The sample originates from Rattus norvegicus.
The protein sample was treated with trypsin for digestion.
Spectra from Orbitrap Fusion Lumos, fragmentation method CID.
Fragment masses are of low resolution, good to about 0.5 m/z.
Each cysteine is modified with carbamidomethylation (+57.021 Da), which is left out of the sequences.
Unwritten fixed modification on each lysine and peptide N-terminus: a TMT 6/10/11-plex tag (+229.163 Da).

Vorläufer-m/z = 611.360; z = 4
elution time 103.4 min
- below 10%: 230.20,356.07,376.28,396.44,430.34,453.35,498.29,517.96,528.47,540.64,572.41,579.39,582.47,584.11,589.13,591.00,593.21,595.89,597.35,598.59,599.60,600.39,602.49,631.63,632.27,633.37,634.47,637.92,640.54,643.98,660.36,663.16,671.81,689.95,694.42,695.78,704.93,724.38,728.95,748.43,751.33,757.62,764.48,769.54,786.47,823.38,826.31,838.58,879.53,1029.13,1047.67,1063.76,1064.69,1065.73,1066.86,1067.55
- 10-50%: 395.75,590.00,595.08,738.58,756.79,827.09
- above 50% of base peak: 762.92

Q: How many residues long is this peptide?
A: 13 residues.

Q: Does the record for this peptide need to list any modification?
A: No modifications to list.

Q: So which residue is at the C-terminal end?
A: Lysine, i.e. K.

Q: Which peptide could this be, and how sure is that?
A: {"TVTEYKVEEDGKK": "near certain"}

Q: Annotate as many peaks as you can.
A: 376.28 y1+, 395.75 y3++, 453.35 y4++, 517.96 y5++, 595.08 y9+++, 640.54 b7++, 660.36 b4+, 769.54 b9++, 827.09 b10++

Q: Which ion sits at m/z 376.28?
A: At m/z 376.28: y1+, corresponding to the last residue (K), charge 1+.